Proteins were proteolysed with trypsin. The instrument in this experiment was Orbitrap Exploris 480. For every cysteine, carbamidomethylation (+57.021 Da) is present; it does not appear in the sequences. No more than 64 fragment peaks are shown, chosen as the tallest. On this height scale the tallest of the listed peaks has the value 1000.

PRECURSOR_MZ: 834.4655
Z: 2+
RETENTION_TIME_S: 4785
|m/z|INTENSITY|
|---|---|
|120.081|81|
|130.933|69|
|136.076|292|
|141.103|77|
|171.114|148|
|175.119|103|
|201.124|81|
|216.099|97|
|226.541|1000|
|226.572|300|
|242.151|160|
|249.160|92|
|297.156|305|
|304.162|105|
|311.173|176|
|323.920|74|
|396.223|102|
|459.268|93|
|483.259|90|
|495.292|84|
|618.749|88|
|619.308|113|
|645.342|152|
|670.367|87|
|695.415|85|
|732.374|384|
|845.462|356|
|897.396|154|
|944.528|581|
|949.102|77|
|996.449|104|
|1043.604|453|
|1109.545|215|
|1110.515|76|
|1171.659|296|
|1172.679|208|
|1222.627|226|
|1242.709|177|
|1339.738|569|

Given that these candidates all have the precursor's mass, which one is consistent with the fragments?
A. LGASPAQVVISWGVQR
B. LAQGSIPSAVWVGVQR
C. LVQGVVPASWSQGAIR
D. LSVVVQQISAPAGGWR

A; LGASPAQVVISWGVQR.

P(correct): 99%
Assigned peaks: 171.114 (b2); 175.119 (y1); 201.124 (internal-IS); 216.099 (internal-GAS); 242.151 (b3); 297.156 (internal-PAQ); 311.173 (b4-H2O); 396.223 (internal-PAQV); 459.268 (y4); 495.292 (internal-PAQVV); 645.342 (y5); 670.367 (y12 2+); 732.374 (y6); 845.462 (y7); 944.528 (y8); 1043.604 (y9); 1171.659 (y10); 1242.709 (y11); 1339.738 (y12)